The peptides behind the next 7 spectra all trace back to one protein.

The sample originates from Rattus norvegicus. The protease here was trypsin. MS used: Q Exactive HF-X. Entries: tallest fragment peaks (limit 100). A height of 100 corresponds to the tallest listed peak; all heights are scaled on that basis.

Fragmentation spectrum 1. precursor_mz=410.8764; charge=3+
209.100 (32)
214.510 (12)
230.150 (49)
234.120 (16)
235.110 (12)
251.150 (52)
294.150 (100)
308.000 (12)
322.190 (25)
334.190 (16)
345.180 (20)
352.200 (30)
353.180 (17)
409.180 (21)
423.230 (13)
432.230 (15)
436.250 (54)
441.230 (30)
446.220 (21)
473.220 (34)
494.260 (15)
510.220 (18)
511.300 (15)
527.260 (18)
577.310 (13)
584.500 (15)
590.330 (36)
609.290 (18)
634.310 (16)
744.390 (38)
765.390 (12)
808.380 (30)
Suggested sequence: ATLHAQVTDM[Oxidation]K
Assignment confidence: 99%
Other possibilities: none
Ions assigned:
y2-CH4SO	230.150
y2	294.150
b7-H2O(2+)	352.200
y3	409.180
b4	423.230
y4-CH4SO	446.220
y8(2+)	473.220
b5	494.260
y4	510.220
y5	609.290
y7	808.380

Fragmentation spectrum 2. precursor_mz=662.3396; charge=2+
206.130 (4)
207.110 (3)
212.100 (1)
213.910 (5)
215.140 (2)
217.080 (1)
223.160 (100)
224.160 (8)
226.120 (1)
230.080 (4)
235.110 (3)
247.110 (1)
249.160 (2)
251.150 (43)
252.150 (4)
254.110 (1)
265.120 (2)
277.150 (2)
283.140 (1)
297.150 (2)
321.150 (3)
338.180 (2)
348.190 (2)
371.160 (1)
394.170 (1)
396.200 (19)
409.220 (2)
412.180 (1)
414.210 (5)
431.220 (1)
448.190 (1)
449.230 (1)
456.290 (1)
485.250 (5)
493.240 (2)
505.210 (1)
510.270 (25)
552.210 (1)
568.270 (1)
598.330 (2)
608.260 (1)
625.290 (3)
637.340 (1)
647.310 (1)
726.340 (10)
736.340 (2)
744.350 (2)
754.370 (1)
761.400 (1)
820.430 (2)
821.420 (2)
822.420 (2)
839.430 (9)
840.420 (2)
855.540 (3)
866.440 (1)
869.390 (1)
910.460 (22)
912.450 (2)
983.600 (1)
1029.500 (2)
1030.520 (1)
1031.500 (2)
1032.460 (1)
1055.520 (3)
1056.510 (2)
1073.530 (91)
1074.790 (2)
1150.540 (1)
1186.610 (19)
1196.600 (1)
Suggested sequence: HIYAITDTAYR
Assignment confidence: 99%
Other possibilities: none
Ions assigned:
int IT	215.140
int TD	217.080
b2	251.150
y2-NH3	321.150
y2	338.180
int IYA	348.190
b3-H2O	396.200
y3	409.220
b3	414.210
b8-H2O(2+)	449.230
b4	485.250
y4-NH3	493.240
y4	510.270
b5	598.330
y5-NH3	608.260
y5	625.290
y6	726.340
y7-H2O	821.420
y7-H2O M+1	822.420
y7	839.430
y8	910.460
y9-H2O	1055.520
y9-NH3	1056.510
y9	1073.530
y10	1186.610

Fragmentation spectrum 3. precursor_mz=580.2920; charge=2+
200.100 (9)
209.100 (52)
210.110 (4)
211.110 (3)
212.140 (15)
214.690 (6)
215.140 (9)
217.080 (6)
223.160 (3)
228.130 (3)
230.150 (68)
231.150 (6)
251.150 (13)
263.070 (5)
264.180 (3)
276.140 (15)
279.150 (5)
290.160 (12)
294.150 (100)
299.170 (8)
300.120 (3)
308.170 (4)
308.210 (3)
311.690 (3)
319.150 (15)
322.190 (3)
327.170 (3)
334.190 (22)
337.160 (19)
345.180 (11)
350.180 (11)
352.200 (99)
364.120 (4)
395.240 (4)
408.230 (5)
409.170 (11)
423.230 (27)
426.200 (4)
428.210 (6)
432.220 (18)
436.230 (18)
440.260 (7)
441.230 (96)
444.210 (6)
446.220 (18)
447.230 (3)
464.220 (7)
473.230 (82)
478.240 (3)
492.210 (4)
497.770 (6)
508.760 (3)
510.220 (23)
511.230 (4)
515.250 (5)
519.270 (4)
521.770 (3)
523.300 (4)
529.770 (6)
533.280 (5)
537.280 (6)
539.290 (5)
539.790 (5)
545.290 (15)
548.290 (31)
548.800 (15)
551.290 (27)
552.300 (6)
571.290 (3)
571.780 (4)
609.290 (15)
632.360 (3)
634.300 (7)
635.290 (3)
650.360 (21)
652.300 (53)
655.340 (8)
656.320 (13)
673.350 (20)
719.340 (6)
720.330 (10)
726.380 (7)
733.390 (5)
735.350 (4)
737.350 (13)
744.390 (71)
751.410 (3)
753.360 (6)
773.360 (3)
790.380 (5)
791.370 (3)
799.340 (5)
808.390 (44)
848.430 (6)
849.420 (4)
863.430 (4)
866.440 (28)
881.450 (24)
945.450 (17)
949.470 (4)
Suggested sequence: TLHAQVTDM[Oxidation]K
Assignment confidence: 99%
Other possibilities: none
Ions assigned:
b2	215.140
int TD	217.080
y2-CH4SO	230.150
int LH	251.150
int DM[Oxidation]	263.070
y2-H2O	276.140
y2	294.150
int AQV	299.170
int LHA	322.190
b3-H2O	334.190
int HAQ	337.160
y3-CH4SO	345.180
b3	352.200
int TDM[Oxidation]	364.120
a4	395.240
y3	409.170
b4	423.230
int HAQV	436.230
y8-CH4SO(2+)	441.230
int QVTD	444.210
y8-H2O(2+)	464.220
y8(2+)	473.230
y4-H2O	492.210
y9-CH4SO(2+)	497.770
y4	510.220
a5	523.300
y9(2+)	529.770
b5-H2O	533.280
y5-CH4SO	545.290
precursor-CH4SO(2+)	548.290
b5	551.290
precursor-H2O(2+)	571.290
precursor-NH3(2+)	571.780
y5	609.290
b6-H2O	632.360
b6	650.360
y6-CH4SO	673.350
y6-H2O	719.340
y6-NH3	720.330
b7-H2O	733.390
y6	737.350
y7-CH4SO	744.390
b7	751.410
y7-H2O	790.380
y7-NH3	791.370
y7	808.390
b8-H2O	848.430
b8-NH3	849.420
b8	866.440
y8-CH4SO	881.450
y8	945.450
b9-CH4SO	949.470

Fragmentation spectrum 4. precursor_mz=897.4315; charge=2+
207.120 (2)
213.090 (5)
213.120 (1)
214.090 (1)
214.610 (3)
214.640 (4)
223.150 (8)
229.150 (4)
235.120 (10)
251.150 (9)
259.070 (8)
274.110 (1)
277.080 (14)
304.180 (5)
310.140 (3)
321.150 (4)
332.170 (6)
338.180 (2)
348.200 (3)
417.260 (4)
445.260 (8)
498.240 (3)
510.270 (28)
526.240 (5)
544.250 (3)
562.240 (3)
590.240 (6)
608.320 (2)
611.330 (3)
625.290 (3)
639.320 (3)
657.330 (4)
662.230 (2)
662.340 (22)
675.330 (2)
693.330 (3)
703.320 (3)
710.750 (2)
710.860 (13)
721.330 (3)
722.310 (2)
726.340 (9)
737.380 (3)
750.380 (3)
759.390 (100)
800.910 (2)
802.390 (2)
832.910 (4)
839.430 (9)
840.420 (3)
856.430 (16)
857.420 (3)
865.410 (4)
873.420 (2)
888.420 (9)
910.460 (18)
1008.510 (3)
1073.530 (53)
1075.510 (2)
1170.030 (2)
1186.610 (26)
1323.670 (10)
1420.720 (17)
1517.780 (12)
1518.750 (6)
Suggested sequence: EM[Oxidation]PPHIYAITDTAYR
Assignment confidence: 99%
Other possibilities: none
Ions assigned:
int PH	235.120
int HI	251.150
b2-H2O	259.070
b2	277.080
b3-CH4SO	310.140
y2-NH3	321.150
int PPH	332.170
y2	338.180
int PHI	348.200
y4	510.270
b5-CH4SO	544.250
b5-H2O	590.240
int PPHIY	608.320
y5	625.290
y11(2+)	662.340
b12(2+)	693.330
b6-H2O	703.320
y12(2+)	710.860
b6	721.330
y6	726.340
y13-H2O(2+)	750.380
y13(2+)	759.390
y14-CH4SO(2+)	800.910
y14(2+)	832.910
y7	839.430
precursor-H2O(2+)	888.420
y8	910.460
y9	1073.530
y10	1186.610
y11	1323.670
y12	1420.720
y13	1517.780

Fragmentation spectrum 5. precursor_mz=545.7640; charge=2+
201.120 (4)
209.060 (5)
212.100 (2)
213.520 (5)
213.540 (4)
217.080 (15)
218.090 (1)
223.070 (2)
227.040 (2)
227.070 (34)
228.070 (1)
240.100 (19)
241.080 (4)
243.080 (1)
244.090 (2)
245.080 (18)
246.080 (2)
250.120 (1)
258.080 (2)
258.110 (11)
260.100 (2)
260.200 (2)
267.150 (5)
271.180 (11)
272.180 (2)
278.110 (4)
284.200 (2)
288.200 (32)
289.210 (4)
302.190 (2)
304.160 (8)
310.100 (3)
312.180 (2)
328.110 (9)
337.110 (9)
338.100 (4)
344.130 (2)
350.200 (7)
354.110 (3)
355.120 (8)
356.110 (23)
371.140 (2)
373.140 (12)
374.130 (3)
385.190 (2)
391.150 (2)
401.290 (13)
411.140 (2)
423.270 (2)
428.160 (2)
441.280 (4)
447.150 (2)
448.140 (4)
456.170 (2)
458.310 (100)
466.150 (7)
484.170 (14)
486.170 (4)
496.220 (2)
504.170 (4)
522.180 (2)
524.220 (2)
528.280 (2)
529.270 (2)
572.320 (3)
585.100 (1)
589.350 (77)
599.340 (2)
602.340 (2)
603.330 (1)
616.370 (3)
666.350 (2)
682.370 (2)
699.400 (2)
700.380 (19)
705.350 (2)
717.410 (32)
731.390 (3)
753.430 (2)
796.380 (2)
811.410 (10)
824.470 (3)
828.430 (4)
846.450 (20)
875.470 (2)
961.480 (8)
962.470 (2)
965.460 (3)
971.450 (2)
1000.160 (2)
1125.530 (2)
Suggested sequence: EDEQMGLLR
Assignment confidence: 99%
Other possibilities: none
Ions assigned:
a2	217.080
b2-H2O	227.070
int EQ-H2O	240.100
b2	245.080
int EQ	258.110
y2-NH3	271.180
int GLL	284.200
y2	288.200
b3-H2O	356.110
y3	401.290
y4-NH3	441.280
y4	458.310
b4-H2O	484.170
y5-NH3	572.320
y5	589.350
y6-NH3	700.380
y6	717.410
y7-H2O	828.430
y7	846.450
y8	961.480

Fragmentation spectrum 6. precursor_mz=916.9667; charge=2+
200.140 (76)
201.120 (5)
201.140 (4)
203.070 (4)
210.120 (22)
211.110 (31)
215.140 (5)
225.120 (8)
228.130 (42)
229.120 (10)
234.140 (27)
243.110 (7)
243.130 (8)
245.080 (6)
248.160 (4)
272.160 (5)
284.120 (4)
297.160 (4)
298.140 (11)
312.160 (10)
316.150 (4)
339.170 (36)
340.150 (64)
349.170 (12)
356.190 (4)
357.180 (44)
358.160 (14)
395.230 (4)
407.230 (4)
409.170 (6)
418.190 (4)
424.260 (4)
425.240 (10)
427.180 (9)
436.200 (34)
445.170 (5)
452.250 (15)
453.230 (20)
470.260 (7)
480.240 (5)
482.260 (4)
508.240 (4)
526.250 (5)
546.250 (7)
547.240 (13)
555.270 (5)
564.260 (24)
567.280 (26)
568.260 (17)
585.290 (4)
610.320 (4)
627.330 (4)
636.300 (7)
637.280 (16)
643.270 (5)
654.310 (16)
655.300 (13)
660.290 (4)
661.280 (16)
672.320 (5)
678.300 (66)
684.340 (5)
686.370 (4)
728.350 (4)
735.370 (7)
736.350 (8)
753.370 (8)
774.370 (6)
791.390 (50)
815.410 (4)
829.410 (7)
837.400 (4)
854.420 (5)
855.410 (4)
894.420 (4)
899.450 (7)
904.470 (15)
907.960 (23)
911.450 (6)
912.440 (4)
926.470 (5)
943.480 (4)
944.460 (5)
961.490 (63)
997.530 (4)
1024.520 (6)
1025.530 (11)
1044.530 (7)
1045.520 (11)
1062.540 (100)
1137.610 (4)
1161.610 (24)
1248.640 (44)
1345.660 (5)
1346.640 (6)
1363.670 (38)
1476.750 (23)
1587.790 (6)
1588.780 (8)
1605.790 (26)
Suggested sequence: QVELDSVTGLLNQSDSK
Assignment confidence: 99%
Other possibilities: none
Ions assigned:
a2	200.140
b2-H2O	210.120
b2-NH3	211.110
b2	228.130
int VE	229.120
int NQ	243.110
int TGL	272.160
int LDS-H2O	298.140
int LDS	316.150
b3-H2O	339.170
b3-NH3	340.150
y3	349.170
int LNQ	356.190
b3	357.180
int ELD	358.160
y4-H2O	418.190
y4	436.200
int NQSD	445.170
b4-H2O	452.250
b4-NH3	453.230
b4	470.260
y5-H2O	546.250
y5-NH3	547.240
y5	564.260
b5-H2O	567.280
b5-NH3	568.260
b5	585.290
b6-H2O	654.310
b6-NH3	655.300
y6-H2O	660.290
y6-NH3	661.280
b6	672.320
y6	678.300
b7-H2O	753.370
y7-NH3	774.370
y7	791.390
b8-H2O	854.420
b8-NH3	855.410
y8	904.470
precursor-H2O(2+)	907.960
b9-H2O	911.450
b9-NH3	912.440
y9-H2O	943.480
y9-NH3	944.460
y9	961.490
b10-H2O	1024.520
y10-H2O	1044.530
y10-NH3	1045.520
y10	1062.540
b11-H2O	1137.610
y11	1161.610
y12	1248.640
y13-H2O	1345.660
y13-NH3	1346.640
y13	1363.670
y14	1476.750
y15-H2O	1587.790
y15-NH3	1588.780
y15	1605.790

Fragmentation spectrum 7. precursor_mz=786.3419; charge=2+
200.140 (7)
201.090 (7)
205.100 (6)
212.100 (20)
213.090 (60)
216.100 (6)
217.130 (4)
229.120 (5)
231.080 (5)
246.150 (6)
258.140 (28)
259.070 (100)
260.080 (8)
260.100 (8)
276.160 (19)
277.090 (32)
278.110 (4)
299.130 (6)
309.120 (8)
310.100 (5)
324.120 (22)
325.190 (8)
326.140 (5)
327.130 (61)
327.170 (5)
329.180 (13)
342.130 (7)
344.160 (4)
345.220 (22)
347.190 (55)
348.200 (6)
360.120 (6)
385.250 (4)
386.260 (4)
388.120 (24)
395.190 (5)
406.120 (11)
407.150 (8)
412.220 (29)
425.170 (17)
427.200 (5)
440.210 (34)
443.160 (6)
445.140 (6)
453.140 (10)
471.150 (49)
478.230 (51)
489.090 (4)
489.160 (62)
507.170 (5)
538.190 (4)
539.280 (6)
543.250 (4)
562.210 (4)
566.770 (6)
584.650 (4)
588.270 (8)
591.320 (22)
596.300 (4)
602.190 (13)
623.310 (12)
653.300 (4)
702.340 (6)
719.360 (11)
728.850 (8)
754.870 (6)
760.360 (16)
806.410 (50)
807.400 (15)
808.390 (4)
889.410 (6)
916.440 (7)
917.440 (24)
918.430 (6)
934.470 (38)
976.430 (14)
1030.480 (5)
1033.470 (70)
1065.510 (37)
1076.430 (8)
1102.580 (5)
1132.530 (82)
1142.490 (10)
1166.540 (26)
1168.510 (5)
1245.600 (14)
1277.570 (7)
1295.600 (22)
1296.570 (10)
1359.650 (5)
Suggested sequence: EM[Oxidation]ETMQSQLMAEK
Assignment confidence: 99%
Other possibilities: none
Ions assigned:
int QS	216.100
y2-H2O	258.140
b2-H2O	259.070
y2	276.160
b2	277.090
y3-H2O	329.180
b3-CH4SO	342.130
int QSQ	344.160
y3	347.190
b3-H2O	388.120
y7-NH3(2+)	395.190
b3	406.120
y4	478.230
b4-H2O	489.160
b4	507.170
y5	591.320
y6-NH3	702.340
y7	806.410
y8-H2O	916.440
y8-NH3	917.440
y8	934.470
y9	1065.510
b9-H2O	1076.430
y10	1166.540
y11-H2O	1277.570
y11	1295.600

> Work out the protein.
Myosin-9 (Myh9, Q62812).